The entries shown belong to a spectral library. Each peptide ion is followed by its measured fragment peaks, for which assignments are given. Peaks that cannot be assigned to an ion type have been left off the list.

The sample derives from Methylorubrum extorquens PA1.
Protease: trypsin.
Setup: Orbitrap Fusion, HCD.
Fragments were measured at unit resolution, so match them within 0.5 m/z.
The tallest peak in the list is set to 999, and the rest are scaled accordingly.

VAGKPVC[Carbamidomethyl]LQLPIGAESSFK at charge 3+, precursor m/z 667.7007
120.12:154 [immonium F] 129.17:109 [y1-H2O] 143.12:190 [a2] 171.17:199 [b2] 276.27:194 [y2-H2O]
468.15:560 [y4 or y9²⁺] 477.55:165 [b9²⁺] 552.55:122 [b6] 725.50:515 [y7 or y13²⁺] 825.54:106 [b8]
838.61:174 [y8] 854.49:140 [b17²⁺] 916.33:127 [y17²⁺] 935.57:999 [y9] 936.65:373 [y9+i]
953.54:248 [b9]
Estimated confidence: confident

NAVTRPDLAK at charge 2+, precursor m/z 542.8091
129.14:698 [y1-H2O] 147.11:999 [y1] 158.08:776 [a2] 186.06:746 [b2] 200.17:238 [y2-H2O]
218.04:610 [y2] 285.16:431 [b3] 320.39:141 [b6²⁺] 331.22:881 [y3] 525.38:230 [b5-NH3 or y5-H2O]
533.67:154 [parent-H2O²⁺] 681.41:117 [y6-H2O] 699.46:171 [y6] 754.42:716 [b7] 755.47:267 [b7+i]
800.50:861 [y7] 801.59:122 [y7+i] 867.49:575 [b8] 899.59:720 [y8] 900.66:376 [y8+i]
938.54:698 [b9] 939.53:352 [b9+i]
Estimated confidence: confident

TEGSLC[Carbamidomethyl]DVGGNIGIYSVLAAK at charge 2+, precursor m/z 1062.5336
136.17:391 [immonium Y] 147.12:377 [y1] 230.98:423 [b2] 288.23:430 [b3] 357.13:722 [b4-H2O]
375.15:509 [b4] 402.30:511 [y4] 588.46:561 [y6] 739.14:326 [y15²⁺] 751.40:818 [y7]
763.44:560 [b7] 844.49:999 [b8-H2O] 864.76:316 [y8] 919.23:408 [b9 or y18²⁺] 921.74:691 [y9]
922.62:343 [y9+i] 1205.76:614 [y12] 1262.74:843 [y13]
Estimated confidence: confident

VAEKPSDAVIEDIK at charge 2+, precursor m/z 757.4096
129.27:456 [y1-H2O] 143.21:74 [a2] 147.19:105 [y1] 171.03:138 [b2] 260.19:187 [y2]
300.09:199 [b3] 358.18:43 [y3-NH3] 375.18:68 [y3] 428.25:63 [b4] 504.21:55 [y4]
543.89:42 [y10²⁺] 607.89:179 [y11²⁺] 617.44:42 [y5] 672.48:101 [y12²⁺] 707.99:88 [y13²⁺]
727.51:35 [b7] 798.43:28 [b8] 897.49:85 [b9] 1068.57:49 [y10-H2O] 1086.62:999 [y10]
1087.63:265 [y10+i] 1139.72:30 [b11] 1214.80:47 [y11] 1254.65:133 [b12] 1255.58:61 [b12+i]
1367.71:42 [b13]
Estimated confidence: confident

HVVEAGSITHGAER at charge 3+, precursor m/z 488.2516
157.12:56 [y1-H2O] 175.14:76 [y1] 209.17:181 [a2] 237.10:116 [b2] 285.15:130 [y5²⁺ or y8-H2O³⁺]
340.73:47 [b7²⁺] 375.19:46 [y3] 432.22:187 [y4] 447.55:106 [b9²⁺] 455.99:999 [y9-NH3²⁺]
465.25:50 [b4] 564.45:72 [y11²⁺] 569.41:105 [y5] 613.81:73 [y12²⁺] 670.42:106 [y6]
680.43:51 [b7] 998.60:66 [y10]
Estimated confidence: confident